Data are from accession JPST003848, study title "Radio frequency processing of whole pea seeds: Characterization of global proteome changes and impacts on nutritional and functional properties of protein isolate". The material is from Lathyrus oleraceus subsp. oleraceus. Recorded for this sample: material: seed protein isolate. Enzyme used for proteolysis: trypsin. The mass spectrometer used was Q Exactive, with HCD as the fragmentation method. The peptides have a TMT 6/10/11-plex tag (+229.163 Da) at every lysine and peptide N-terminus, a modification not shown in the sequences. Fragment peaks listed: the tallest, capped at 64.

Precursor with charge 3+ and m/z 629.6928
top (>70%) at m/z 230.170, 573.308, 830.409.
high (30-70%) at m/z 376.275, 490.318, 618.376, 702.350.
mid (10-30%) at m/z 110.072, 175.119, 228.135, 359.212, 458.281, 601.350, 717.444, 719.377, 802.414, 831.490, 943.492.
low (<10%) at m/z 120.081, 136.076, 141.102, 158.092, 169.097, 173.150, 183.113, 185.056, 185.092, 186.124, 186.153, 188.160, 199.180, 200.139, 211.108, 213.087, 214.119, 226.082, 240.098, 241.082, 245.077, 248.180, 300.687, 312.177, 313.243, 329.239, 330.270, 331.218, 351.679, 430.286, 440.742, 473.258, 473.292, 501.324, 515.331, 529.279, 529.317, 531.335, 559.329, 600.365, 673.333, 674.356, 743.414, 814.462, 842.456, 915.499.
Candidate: EVDEQIINVQNK
Probability correct: 0.99
Other candidates: n/a
Modifications: only the fixed ones | Monoisotopic mass: 1886.0515 Da | Precursor mass error: +2.7 ppm | Cleavages seen: 11 of 11 | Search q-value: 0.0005 | Source protein: Tubulin beta chain (KIW84_050429, A0A9D4WJQ0) | Protein positions: 327-338 | Measured neutral mass: 1886.057 Da
Explained peaks: 186.124 = int. NV-CO | 200.139 = int. IN-CO | 214.119 = int. NV | 228.135 = int. IN | 230.170 = whole tag | 245.077 = int. DE | 331.218 = a1 | 359.212 = b1 | 376.275 = y1 | 430.286 = a2 | 458.281 = b2 | 473.292 = y2-NH3 | 490.318 = y2 | 573.308 = b3 | 600.365 = y3-H2O | 601.350 = y3-NH3 | 618.376 = y3 | 674.356 = a4 | 702.350 = b4 | 717.444 = y4 | 802.414 = a5 | 814.462 = y5-NH3 | 830.409 = b5 | 831.490 = y5 | 915.499 = a6 | 943.492 = b6